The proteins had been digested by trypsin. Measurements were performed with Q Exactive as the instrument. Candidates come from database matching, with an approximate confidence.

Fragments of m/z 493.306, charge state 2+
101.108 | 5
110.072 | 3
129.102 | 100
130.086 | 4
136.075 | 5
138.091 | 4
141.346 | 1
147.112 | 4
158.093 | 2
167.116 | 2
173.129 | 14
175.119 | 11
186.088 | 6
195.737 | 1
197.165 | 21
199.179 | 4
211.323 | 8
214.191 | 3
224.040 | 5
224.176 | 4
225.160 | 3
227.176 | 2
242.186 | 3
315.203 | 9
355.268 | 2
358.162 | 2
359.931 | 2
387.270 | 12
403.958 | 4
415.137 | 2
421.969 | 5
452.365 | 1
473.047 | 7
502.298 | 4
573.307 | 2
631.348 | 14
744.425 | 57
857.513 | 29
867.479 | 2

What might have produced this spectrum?
KIIEDLVR [very strong]

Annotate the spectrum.
744.425: y6 | 857.513: y7 | 631.348: y5 | 387.270: y3 | 175.119: y1 | 101.108: a1 | 502.298: y4 | 224.176: b2-H2O | 199.179: int(II-CO) | 242.186: b2 | 225.160: b2-NH3 | 214.191: a2 | 158.093: y1-NH3 | 355.268: b3 | 227.176: int(II) | 358.162: int(IED)

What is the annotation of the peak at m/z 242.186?
m/z 242.186 is labelled b2, which refers to the first 2 residues (KI), charge 1+.

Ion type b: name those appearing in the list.
b2 and b3.